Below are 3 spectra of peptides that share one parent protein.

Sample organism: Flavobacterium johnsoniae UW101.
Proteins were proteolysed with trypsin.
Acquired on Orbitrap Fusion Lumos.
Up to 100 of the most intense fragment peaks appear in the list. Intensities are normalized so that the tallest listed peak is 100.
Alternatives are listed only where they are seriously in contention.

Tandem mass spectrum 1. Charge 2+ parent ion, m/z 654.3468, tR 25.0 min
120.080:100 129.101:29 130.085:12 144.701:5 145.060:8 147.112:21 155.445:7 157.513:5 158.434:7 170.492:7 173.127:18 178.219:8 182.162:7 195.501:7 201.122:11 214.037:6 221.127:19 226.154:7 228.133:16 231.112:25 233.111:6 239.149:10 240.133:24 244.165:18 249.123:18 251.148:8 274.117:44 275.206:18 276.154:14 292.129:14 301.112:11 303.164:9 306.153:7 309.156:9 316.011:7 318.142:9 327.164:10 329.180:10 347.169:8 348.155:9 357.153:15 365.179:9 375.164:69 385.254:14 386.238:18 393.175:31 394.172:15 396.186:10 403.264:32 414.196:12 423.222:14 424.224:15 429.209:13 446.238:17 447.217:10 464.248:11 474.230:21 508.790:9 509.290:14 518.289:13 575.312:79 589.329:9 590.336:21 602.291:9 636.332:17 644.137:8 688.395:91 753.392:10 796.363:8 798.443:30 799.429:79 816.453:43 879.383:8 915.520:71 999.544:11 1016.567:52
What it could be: {"GSFTVQIGDQKK": 0.99}
Assigned peaks:
- 120.080: imm. F
- 129.101: y1-H2O
- 130.085: y1-NH3
- 145.060: b2
- 147.112: y1
- 173.127: int TV-CO
- 201.122: int TV
- 221.127: int FT-CO
- 228.133: int VQ
- 231.112: int FT-H2O
- 249.123: int FT
- 274.117: b3-H2O
- 275.206: y2
- 292.129: b3
- 301.112: int GDQ
- 329.180: int TVQ
- 365.179: a4
- 375.164: b4-H2O
- 385.254: y3-H2O
- 386.238: y3-NH3
- 393.175: b4
- 403.264: y3
- 414.196: int QIGD
- 429.209: int GDQK
- 474.230: b5-H2O
- 508.790: y9^2
- 518.289: y4
- 575.312: y5
- 602.291: b6-H2O
- 688.395: y6
- 798.443: y7-H2O
- 799.429: y7-NH3
- 816.453: y7
- 915.520: y8
- 999.544: y9-NH3
- 1016.567: y9

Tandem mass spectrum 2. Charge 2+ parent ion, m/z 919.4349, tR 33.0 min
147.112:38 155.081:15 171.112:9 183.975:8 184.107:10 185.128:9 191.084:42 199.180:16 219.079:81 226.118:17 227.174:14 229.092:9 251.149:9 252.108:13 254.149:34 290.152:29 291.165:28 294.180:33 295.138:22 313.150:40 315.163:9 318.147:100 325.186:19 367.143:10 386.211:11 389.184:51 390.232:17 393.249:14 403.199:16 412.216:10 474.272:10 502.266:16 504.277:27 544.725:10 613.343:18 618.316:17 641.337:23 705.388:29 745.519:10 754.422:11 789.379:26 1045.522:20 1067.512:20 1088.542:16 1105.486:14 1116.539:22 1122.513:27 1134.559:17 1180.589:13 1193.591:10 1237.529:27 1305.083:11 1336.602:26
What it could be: {"M(+15.99)AVALVDGFEGNNNVGSK": 0.99}
Assigned peaks:
- 147.112: y1
- 155.081: b2-CH4SO
- 171.112: int AV
- 185.128: int AL
- 191.084: a2
- 219.079: b2
- 229.092: int NN
- 254.149: b3-CH4SO
- 290.152: a3
- 291.165: y3
- 318.147: b3
- 325.186: b4-CH4SO
- 389.184: b4
- 390.232: y4
- 474.272: a5
- 502.266: b5
- 504.277: y5
- 618.316: y6
- 789.379: y8
- 1105.486: y11-NH3
- 1122.513: y11
- 1237.529: y12
- 1336.602: y13

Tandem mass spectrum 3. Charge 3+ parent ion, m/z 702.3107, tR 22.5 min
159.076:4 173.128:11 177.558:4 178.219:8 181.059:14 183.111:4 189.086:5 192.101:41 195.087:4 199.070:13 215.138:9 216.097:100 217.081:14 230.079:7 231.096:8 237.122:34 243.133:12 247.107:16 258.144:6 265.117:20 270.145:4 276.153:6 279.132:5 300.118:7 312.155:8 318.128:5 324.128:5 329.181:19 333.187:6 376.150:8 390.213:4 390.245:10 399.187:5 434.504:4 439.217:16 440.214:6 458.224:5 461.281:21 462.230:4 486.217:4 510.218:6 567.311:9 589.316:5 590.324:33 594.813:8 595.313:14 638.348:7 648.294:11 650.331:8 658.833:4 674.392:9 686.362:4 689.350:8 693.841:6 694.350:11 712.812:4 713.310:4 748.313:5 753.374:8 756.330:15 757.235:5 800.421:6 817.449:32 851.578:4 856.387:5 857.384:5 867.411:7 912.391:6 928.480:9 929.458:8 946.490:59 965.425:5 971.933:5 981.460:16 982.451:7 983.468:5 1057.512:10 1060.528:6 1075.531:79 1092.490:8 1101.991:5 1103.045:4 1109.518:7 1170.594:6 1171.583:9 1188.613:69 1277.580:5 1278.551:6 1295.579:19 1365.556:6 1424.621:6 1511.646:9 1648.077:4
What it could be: {"YTESISEGEQNNDAKYEK": 0.99}
Assigned peaks:
- 237.122: a2
- 247.107: b2-H2O
- 258.144: y2-H2O
- 265.117: b2
- 276.153: y2
- 300.118: int TES-H2O
- 318.128: int TES
- 376.150: b3-H2O
- 439.217: y3
- 567.311: y4
- 638.348: y5
- 648.294: y11^2
- 712.812: y12^2
- 713.310: y12^2 isotope
- 753.374: y6
- 756.330: y13^2
- 856.387: y15^2
- 867.411: y7
- 912.391: y16-NH3^2
- 981.460: y8
- 1092.490: y9-NH3
- 1109.518: y9
- 1277.580: y11-H2O
- 1278.551: y11-NH3
- 1295.579: y11
- 1424.621: y12
- 1511.646: y13
Likely also present: SQLEENLEASRK, 2+, precursor 702.36. Ions: b2 216.097, b3 329.181, y3 390.245, b4 458.224, y4 461.281, y5 590.324, y7 817.449, y8 946.490, y9 1075.531, y10 1188.613

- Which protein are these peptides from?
  beta-glucosidase (Fjoh_1564, A5FJM2).

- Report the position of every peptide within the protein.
  MAVALVDGFEGNNNVGSK (200-217), YTESISEGEQNNDAKYEK (612-629), GSFTVQIGDQKK (739-750).

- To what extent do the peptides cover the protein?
  covered=48; length=755 residues; coverage=6%